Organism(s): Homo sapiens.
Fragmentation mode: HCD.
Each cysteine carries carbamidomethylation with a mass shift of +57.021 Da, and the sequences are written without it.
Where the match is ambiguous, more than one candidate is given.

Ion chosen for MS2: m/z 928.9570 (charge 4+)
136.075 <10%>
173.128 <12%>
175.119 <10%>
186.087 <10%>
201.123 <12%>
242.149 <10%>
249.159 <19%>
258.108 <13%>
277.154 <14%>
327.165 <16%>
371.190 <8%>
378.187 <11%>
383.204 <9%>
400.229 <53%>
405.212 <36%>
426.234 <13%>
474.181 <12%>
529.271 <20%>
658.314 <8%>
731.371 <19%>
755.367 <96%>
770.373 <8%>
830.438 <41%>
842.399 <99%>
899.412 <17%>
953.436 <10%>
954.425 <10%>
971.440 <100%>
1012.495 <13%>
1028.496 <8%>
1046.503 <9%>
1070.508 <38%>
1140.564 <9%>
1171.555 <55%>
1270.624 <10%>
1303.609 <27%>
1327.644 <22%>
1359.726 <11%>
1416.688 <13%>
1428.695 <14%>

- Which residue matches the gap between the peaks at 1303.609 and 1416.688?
  Observed 113.079, residue mass 113.084, matched to leucine or isoleucine (L/I).

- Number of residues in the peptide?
  Length: 33 residues.

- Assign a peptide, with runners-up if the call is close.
  YLQPTQVSEQEIQGQELAELTGVTVESPEEPQR
How sure: 99%

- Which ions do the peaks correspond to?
  175.12  y1 +R
400.23  y3 +PQ
529.27  y4 +E
658.31  y5 +E
755.37  y6 +P
378.19  y6 2+
842.40  y7 +S
971.44  y8 +E
1070.51  y9 +V
1171.56  y10 +T
1270.62  y11 +V
1327.64  y12 +G
1428.70  y13 +T
277.15  b2 +YL
405.21  b3 +Q
731.37  b6 +PTQ
830.44  b7 +V
1046.50  b9 +SE
1303.61  b11 +QE
1416.69  b12 +I
383.20  y3-NH3
953.44  y8-H2O
1028.50  b9-H2O
249.16  a2
173.13  internal VT-CO
186.09  internal QG
201.12  internal VT
242.15  internal LQ
258.11  internal EQ
327.17  internal QPT
371.19  internal QEI
426.23  internal PTQV
474.18  internal SEQE
136.08  immonium Y